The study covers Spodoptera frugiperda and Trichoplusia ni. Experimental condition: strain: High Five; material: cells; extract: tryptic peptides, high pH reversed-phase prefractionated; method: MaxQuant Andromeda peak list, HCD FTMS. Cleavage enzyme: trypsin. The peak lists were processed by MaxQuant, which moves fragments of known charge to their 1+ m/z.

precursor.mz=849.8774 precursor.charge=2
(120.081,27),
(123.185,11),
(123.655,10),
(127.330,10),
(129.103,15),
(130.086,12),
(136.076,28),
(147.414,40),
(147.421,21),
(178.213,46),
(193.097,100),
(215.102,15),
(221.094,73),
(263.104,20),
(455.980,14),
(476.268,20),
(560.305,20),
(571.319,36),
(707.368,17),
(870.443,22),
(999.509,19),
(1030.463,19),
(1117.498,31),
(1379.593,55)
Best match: GYVDFSC[Carbamidomethyl]YFENVAK (confidence 0.99)
Mods: carbamidomethylation on C7 | Formula: C78H107N17O24S | Monoisotopic mass: 1697.7396 Da | Precursor mass error: +0.4 ppm | Share of listed intensity explained: 66% | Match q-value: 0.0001
Labelled peaks: 120.081 F immonium; 129.103 y1-H2O+; 130.086 y1-NH3+; 136.076 Y immonium; 193.097 a2+; 215.102 internal VD; 221.094 b2+; 263.104 internal DF; 560.305 y5+; 707.368 y6+; 870.443 y7+; 1030.463 y8+; 1117.498 y9+; 1379.593 y11+